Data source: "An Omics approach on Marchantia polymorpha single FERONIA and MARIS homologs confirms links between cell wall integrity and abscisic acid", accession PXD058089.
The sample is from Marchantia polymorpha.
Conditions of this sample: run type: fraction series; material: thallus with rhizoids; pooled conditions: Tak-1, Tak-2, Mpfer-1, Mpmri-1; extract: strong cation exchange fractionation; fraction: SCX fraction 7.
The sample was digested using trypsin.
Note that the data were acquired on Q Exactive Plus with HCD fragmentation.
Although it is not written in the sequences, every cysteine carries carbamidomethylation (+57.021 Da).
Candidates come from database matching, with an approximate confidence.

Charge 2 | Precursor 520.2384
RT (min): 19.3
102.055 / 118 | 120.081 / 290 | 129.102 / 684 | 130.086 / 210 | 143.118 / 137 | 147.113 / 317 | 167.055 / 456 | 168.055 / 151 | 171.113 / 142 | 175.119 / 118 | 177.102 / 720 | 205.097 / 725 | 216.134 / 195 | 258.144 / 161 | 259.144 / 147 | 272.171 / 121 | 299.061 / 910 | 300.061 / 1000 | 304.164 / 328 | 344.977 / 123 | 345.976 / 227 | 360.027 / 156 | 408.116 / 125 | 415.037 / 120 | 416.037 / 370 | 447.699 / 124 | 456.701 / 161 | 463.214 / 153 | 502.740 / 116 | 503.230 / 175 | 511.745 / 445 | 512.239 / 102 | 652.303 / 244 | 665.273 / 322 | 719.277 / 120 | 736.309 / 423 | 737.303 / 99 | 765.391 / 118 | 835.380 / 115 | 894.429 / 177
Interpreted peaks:
imm(F): 120.081
a2: 177.102
b2: 205.097
int(VAS): 258.144
b3: 304.164
y4: 463.214
y6: 665.273
y7-NH3: 719.277
y7: 736.309
y8: 835.380
Call: GFVASDSKND
Match confidence: 80%
Precursor neutral mass: 1038.462 Da